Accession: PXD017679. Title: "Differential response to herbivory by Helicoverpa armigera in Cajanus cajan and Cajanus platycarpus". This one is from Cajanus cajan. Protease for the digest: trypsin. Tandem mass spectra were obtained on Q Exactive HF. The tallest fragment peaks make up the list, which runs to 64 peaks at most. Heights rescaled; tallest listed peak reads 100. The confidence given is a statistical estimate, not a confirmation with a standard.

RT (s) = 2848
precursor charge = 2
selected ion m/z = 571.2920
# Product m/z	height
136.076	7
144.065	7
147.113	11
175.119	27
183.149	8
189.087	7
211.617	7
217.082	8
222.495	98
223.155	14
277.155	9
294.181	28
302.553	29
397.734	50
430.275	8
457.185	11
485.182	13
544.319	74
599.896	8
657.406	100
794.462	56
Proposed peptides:
1) DTMHINALAR, probability 0.99
Molecular formula: C47H80N16O15S
Theoretical neutral mass: 1140.5710 Da
Explained intensity: 61%
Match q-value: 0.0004
Measured neutral mass: 1140.569 Da
Residues the ladder does not order: D1-T2, A7-A9
Annotated peaks: 175.119 y1; 189.087 a2; 217.082 b2; 397.734 y7++; 430.275 y4; 457.185 a4; 485.182 b4; 544.319 y5; 657.406 y6; 794.462 y7